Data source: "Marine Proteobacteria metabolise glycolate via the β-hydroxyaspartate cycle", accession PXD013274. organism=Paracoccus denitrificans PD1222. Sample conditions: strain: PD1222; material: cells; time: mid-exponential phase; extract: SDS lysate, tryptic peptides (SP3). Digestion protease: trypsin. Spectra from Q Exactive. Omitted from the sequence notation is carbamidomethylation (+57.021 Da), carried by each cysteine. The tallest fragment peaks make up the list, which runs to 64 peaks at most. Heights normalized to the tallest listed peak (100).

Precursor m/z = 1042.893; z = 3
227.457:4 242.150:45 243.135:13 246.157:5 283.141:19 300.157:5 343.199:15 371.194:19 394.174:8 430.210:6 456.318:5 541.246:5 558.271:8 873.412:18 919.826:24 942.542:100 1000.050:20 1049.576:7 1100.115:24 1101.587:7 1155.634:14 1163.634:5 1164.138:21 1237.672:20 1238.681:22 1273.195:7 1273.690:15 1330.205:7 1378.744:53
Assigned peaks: b3 242.150, LE internal 243.135, y2 246.157, PNA internal 283.141, GLE internal 300.157, a4 343.199, b4 371.194, PNAF internal 430.210, PNAFQ internal 558.271, y18++ 942.542, y19++ 1000.050, y20++ 1049.576, y21++ 1100.115, y22-NH3++ 1155.634, y11 1163.634, y22++ 1164.138, y23++ 1237.672, y24++ 1273.195, y24++ isotope 1273.690, y25++ 1330.205, y26++ 1378.744
Proposed sequence: AGLEPNAFQTVDPSGRPIIGFTLSLIGEAR
Estimated confidence: 90%
Chemical formula: C140H224N38O43
Calculated monoisotopic mass: 3125.6509 Da
Intensity explained: 82%
Bonds covered: 12 of 29
From protein: Peptidase M48, Ste24p (Pden_2172, A1B420)
Precursor neutral mass: 3125.657 Da
Order taken from the database: A1-L3, P13-I19, G20-E28, A29-R30